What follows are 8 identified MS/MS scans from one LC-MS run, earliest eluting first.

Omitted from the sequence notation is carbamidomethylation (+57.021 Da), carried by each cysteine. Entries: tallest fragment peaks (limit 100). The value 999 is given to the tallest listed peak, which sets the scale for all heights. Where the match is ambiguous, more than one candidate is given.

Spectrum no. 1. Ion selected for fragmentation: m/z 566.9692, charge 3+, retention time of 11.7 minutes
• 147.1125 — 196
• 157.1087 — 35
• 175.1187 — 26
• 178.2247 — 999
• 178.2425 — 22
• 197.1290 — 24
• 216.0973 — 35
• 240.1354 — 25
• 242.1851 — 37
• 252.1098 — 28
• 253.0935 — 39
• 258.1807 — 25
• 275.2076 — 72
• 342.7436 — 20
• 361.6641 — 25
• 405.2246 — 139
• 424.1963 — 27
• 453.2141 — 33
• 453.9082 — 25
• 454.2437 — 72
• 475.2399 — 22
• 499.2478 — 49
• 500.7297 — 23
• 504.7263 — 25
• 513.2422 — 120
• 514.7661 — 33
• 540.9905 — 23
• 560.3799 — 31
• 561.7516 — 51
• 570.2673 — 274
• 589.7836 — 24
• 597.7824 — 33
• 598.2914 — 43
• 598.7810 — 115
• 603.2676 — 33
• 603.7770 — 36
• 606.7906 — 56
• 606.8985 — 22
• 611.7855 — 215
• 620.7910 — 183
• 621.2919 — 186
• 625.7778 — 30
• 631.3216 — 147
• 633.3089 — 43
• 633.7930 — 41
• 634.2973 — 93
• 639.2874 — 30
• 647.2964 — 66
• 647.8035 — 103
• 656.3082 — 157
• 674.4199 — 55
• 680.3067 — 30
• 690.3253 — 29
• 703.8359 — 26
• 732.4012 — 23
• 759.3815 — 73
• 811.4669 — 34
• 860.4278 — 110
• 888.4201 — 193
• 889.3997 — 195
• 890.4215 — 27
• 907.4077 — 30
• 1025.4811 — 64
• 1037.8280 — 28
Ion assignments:
ion	m/z
y1	147.1125
int NT	216.0973
int IK	242.1851
int HN	252.1098
y2-NH3	258.1807
y2	275.2076
b3	405.2246
int HNTA	424.1963
b8-NH3++	504.7263
b8++	513.2422
y5	560.3799
b9-NH3++	561.7516
b9++	570.2673
b10-H2O++	611.7855
b10++	620.7910
b10++ isotope	621.2919
b5	631.3216
b11-H2O++	647.2964
b11-NH3++	647.8035
b11++	656.3082
y6	674.4199
b12-H2O++	703.8359
b6	759.3815
y7	811.4669
a7	860.4278
b7	888.4201
b8	1025.4811
Interpretation: RTFPEQEHNTAIKK, probability 0.99
PTMs: none
Explained intensity: 52%
Backbone bonds with an ion: 10 of 13
Stretches of unproven order: R1-F3, P4-E5

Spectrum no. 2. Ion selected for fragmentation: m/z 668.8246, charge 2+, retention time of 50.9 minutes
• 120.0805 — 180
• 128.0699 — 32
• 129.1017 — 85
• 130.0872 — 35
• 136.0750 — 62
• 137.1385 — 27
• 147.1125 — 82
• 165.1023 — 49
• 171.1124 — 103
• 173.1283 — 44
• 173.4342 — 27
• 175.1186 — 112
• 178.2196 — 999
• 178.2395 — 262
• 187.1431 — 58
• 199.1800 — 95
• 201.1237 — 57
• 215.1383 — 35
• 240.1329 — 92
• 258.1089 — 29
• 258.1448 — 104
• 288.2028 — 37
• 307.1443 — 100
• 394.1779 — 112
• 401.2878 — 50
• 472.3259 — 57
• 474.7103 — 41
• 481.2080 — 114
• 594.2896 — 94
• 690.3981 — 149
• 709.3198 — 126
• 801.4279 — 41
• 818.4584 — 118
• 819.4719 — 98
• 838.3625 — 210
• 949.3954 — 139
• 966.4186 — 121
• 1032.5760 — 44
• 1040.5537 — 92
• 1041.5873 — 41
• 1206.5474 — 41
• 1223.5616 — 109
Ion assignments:
ion	m/z
y1-H2O	129.1017
y1-NH3	130.0872
y1	147.1125
b2	171.1124
b3-H2O	240.1329
b3	258.1448
y2	307.1443
y3	394.1779
y8-H2O++	474.7103
y4	481.2080
y5	594.2896
y6	709.3198
y7	838.3625
y8-NH3	949.3954
y8	966.4186
y11-NH3	1206.5474
y11	1223.5616
Interpretation: IGSLQEDLSSCK, probability 0.99
PTMs: only the fixed ones
Explained intensity: 38%
Backbone bonds with an ion: 11 of 11
Stretches of unproven order: none

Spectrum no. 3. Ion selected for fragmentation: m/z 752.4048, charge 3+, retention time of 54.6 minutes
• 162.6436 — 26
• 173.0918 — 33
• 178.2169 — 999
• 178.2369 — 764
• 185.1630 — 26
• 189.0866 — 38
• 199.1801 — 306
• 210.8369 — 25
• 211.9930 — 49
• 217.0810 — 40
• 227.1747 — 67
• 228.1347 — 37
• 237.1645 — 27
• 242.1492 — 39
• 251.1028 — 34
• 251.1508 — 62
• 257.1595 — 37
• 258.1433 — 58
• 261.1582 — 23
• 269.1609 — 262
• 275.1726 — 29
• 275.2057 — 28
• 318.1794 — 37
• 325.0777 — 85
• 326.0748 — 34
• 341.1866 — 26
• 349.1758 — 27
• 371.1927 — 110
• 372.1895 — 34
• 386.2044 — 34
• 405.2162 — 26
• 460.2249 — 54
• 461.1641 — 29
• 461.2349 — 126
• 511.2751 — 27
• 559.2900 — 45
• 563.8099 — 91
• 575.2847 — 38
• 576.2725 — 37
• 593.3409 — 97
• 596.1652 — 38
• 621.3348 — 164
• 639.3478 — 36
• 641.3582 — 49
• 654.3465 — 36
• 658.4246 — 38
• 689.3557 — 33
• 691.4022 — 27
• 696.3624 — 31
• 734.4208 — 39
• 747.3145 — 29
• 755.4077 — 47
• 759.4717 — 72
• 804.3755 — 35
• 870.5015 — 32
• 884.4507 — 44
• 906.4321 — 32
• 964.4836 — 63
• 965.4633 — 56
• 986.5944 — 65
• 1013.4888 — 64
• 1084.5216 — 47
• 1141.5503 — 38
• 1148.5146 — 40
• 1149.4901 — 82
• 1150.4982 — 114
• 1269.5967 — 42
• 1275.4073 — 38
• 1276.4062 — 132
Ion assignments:
ion	m/z
y2	275.2057
b6	641.3582
y6	658.4246
b7	755.4077
y7	759.4717
y8-NH3	870.5015
b8	884.4507
y9	986.5944
b9	1013.4888
b10	1084.5216
b11	1141.5503
b12	1269.5967
Interpretation: KGENVLNEEAGQVQTGNVLKK, probability 0.90
PTMs: none
Explained intensity: 10%
Backbone bonds with an ion: 10 of 20
Stretches of unproven order: K1-L6, V13-Q14, G16-L19

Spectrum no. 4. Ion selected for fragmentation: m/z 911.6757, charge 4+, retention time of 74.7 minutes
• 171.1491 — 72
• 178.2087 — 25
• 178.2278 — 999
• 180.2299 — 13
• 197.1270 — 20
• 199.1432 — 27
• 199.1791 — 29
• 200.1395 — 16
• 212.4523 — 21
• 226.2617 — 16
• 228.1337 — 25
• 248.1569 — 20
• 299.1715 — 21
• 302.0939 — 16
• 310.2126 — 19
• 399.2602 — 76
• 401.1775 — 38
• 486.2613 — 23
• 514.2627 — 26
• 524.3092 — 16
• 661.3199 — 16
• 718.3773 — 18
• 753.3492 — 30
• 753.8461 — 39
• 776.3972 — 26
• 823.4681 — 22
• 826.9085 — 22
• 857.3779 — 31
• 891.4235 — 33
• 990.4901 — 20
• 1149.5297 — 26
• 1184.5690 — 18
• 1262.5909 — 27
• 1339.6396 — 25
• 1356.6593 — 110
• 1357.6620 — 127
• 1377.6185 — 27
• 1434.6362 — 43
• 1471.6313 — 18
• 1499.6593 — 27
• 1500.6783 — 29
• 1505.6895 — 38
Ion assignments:
ion	m/z
a2	171.1491
b2	199.1432
y2	248.1569
y4	524.3092
y15++	753.3492
y15++ isotope	753.8461
y6	776.3972
y7	891.4235
y8	990.4901
b10	1184.5690
y12	1262.5909
y13	1377.6185
y14	1434.6362
b13	1499.6593
y15	1505.6895
Interpretation: VVEENNDRIDEGEANNLNLAGDGSGAVDHDYLTK, probability 0.90
PTMs: none
Explained intensity: 20%
Backbone bonds with an ion: 12 of 33
Stretches of unproven order: E3-D10, E11-E13, A14-L19, G23-A26, H29-D30, Y31-L32, T33-K34

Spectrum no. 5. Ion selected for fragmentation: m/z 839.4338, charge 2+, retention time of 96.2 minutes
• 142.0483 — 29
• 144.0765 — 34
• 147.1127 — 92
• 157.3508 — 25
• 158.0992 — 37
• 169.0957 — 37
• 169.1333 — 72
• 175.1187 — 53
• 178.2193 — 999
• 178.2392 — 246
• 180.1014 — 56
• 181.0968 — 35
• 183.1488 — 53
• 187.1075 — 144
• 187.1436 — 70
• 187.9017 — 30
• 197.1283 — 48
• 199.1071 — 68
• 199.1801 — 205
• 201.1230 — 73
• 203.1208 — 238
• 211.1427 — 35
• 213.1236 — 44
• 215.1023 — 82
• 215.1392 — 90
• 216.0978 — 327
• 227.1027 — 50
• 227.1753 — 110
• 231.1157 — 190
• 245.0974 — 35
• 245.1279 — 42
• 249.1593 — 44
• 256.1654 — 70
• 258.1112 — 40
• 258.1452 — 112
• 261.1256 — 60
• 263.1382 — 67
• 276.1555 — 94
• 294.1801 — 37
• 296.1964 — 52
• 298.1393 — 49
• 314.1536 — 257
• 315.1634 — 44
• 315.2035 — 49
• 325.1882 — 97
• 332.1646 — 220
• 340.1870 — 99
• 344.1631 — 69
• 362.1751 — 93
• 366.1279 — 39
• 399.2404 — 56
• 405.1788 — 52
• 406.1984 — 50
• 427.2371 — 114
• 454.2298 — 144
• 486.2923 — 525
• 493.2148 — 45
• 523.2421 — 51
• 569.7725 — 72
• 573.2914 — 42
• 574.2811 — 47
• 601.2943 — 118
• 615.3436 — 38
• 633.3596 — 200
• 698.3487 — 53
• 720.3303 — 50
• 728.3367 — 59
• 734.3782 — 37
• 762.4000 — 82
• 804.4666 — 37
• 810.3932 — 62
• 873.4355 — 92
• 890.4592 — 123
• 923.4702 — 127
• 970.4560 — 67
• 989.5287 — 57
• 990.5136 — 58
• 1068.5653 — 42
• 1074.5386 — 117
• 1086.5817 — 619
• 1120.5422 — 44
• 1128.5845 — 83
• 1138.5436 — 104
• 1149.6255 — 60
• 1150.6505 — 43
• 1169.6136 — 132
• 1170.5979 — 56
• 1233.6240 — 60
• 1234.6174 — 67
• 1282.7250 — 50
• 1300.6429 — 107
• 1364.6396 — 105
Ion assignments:
ion	m/z
y1	147.1127
a2	203.1208
b2	231.1157
y2-H2O	258.1452
y2	276.1555
b3-H2O	314.1536
int PVQ	325.1882
b3	332.1646
int PIE	340.1870
int M(+15.99)PV	344.1631
int TLM(+15.99)	362.1751
int QEF	405.1788
b4-H2O	427.2371
int PVQE	454.2298
y4	486.2923
int PVQEF	601.2943
y5-H2O	615.3436
y5	633.3596
int PVQEFP	698.3487
y6	762.4000
y7-NH3	873.4355
y7	890.4592
y8	989.5287
y9-H2O	1068.5653
y9	1086.5817
y10-CH4SO	1169.6136
y10	1233.6240
y10 isotope	1234.6174
Interpretation: MVTLM(+15.99)PVQEFPIEK, probability 0.99
PTMs: oxidation on M5
Explained intensity: 43%
Backbone bonds with an ion: 11 of 13
Stretches of unproven order: M1-V2, P11-I12

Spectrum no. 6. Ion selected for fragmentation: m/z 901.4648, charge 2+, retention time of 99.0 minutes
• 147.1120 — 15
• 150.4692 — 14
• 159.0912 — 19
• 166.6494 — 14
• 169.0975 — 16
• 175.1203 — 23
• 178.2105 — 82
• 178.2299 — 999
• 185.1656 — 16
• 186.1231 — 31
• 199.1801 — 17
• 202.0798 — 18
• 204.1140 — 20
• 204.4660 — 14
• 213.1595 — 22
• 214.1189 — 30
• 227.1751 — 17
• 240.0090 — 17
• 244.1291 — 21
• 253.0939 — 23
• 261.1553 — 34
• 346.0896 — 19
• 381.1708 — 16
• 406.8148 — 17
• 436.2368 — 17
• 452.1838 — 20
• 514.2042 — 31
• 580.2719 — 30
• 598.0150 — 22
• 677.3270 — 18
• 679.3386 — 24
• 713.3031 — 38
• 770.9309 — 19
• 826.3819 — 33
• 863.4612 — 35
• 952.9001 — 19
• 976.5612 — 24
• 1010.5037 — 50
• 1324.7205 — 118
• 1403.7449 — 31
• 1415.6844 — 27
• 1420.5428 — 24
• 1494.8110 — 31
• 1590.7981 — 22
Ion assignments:
ion	m/z
y1	147.1120
y2-NH3	244.1291
y2	261.1553
b3-H2O	381.1708
b4	514.2042
y5	580.2719
y6	679.3386
b6	713.3031
b7	826.3819
y8	863.4612
y9	976.5612
b9	1010.5037
y13	1403.7449
Interpretation: FNHDAQILAIVSTMNK, probability 0.99
PTMs: none
Explained intensity: 18%
Backbone bonds with an ion: 10 of 15
Stretches of unproven order: F1-H3, A5-Q6, S12-M14

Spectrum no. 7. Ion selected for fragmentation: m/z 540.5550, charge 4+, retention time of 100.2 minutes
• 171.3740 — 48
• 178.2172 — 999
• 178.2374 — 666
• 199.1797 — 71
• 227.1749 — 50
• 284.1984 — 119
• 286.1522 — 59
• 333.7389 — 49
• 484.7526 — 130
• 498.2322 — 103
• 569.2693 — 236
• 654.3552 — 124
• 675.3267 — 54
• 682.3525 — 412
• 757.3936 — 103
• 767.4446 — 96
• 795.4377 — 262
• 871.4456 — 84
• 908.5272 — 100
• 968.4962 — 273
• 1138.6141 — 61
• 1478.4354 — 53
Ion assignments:
ion	m/z
int LL-CO	199.1797
int LL	227.1749
int IIG	284.1984
b2	286.1522
y9++	484.7526
b4	498.2322
b5	569.2693
a6	654.3552
b6	682.3525
a7	767.4446
b7	795.4377
y8	871.4456
b8	908.5272
y9	968.4962
y11	1138.6141
Interpretation: REPDALLIIGLPNGPTAHFK, probability 0.99
PTMs: none
Explained intensity: 53%
Backbone bonds with an ion: 9 of 19
Stretches of unproven order: R1-E2, P3-D4, G10-L11, N13-K20

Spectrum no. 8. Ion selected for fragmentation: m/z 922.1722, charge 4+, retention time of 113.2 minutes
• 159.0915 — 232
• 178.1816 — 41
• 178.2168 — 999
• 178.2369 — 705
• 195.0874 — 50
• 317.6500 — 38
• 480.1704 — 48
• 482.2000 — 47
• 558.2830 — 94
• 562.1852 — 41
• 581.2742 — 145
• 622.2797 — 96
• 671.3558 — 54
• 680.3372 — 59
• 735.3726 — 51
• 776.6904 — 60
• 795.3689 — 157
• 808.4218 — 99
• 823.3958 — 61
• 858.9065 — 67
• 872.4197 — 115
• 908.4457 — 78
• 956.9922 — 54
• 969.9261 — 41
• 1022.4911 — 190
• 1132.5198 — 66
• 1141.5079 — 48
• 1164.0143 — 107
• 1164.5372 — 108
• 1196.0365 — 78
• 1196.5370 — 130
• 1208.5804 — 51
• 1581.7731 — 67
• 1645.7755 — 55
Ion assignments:
ion	m/z
imm W	159.0915
b2	195.0874
b5	482.2000
y4-CH4SO	558.2830
int PDDSM(+15.99)	562.1852
b6	581.2742
y4	622.2797
b7	680.3372
y5	735.3726
b8	795.3689
y6-CH4SO	808.4218
y14++	823.3958
y15++	858.9065
y6	872.4197
b9	908.4457
b10	1022.4911
y31+++	1164.5372
y21++	1196.0365
y21++ isotope	1196.5370
b11	1208.5804
y14-CH4SO	1581.7731
y14	1645.7755
Interpretation: GHTADVVDLNWSPDDSM(+15.99)LASGSLDNTVHIWNM(+15.99)R, probability 0.90
PTMs: oxidation on M17 and oxidation on M32
Explained intensity: 48%
Backbone bonds with an ion: 14 of 32
Stretches of unproven order: G1-H2, T3-D5, P13-L18, S20-V27, W30-R33

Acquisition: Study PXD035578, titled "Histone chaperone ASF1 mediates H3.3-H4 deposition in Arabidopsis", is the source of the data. The analysed material came from Arabidopsis thaliana. Co-immunoprecipitation of epitope-tagged ASF1 from young inflorescences; urea digestion with Lys-C and trypsin; C18 desalting; 140 min nano-LC gradient on an in-house ReproSil C18 column; Orbitrap Fusion/Lumos MS/MS. Sample details: strain: Col-0; method: IP-MS, 140 min gradient, Orbitrap. Proteins were digested with trypsin. The experiment used HCD for fragmentation.